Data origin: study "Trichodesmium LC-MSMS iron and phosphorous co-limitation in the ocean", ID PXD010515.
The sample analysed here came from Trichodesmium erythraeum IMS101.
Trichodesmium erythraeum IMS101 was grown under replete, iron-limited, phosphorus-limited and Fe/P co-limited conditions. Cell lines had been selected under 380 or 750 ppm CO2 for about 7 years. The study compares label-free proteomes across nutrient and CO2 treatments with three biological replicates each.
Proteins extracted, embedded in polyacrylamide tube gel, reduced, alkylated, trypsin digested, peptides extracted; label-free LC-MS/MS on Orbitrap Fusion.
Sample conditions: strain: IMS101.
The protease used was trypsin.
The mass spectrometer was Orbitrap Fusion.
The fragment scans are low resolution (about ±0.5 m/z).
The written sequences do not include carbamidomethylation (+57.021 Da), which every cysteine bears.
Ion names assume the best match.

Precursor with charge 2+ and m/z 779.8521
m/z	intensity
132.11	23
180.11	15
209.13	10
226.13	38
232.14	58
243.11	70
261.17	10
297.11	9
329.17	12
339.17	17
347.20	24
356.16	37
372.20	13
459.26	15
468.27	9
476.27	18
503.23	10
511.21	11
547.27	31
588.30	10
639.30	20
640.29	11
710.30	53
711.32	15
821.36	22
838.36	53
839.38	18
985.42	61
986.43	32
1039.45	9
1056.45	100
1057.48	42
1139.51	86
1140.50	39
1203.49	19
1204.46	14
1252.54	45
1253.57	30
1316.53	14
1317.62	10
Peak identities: 232.14 = y2+, 347.20 = y3+, 476.27 = y4+, 547.27 = y5+, 710.30 = y6+, 838.36 = y7+, 985.42 = y8+, 1056.45 = y9+, 1203.49 = y10+, 1316.53 = y11+, 243.11 = b2+, 356.16 = b3+, 503.23 = b4+, 329.17 = y3-H2O+, 459.26 = y4-NH3+, 1039.45 = y9-NH3+, 226.13 = b2-NH3+, 339.17 = b3-NH3+, 821.36 = y7-NH3+ or a7+, 711.32 = y6+ M+1, 839.38 = y7+ M+1, 986.43 = y8+ M+1, 1057.48 = y9+ M+1, 1204.46 = y10+ M+1, 1317.62 = y11+ M+1
Suggested sequence: NQLM[Oxidation]AFQYAEDGR
Probability correct: 0.99
Lower-ranked matches: none close
Elemental formula: C66H99N19O23S
Calculated monoisotopic mass: 1557.6882 Da
Precursor error: +0.9 ppm
Matched intensity: 70%
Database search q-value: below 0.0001